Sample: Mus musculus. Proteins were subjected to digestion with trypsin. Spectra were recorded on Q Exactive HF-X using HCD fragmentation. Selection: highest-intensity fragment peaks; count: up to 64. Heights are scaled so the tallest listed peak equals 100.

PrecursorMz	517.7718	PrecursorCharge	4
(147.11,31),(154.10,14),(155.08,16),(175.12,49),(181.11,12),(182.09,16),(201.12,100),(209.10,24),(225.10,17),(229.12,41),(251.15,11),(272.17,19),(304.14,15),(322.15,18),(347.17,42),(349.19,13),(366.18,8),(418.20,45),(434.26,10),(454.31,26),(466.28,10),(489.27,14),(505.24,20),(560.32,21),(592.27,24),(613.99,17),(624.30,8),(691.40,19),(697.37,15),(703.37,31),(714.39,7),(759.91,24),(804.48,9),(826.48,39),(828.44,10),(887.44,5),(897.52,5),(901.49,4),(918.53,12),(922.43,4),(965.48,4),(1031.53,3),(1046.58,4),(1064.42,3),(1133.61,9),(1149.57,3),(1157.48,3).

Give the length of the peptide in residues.
The peptide is 19 residues long.

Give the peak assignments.
y(1) +K	147.11
y(4) +TSV	434.26
y(6) +KE	691.40
y(7) +L	804.48
y(8) +N	918.53
y(9) +Q	1046.58
y(10) +S	1133.61
y(13)^2+ +GSQ	703.37
y(14)^2+ +L	759.91
y(15)^2+ +H	828.44
y(17)^3+ +PS	613.99
b(2) +VE	229.12
y(8)-17	901.49
b(12)-17^2+	624.30
a(2)	201.12
int(PSH-18)	304.14
int(PSH)	322.15

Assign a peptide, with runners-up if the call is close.
1) VEPSHLGSQSQNLKETSVK (prob. 99%)

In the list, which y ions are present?
y1, y4, y6, y7, y8, y9, y10, y13, y14, y15 and y17.

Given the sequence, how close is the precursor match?
The deviation from the calculated m/z of 517.7722 is -0.7 ppm.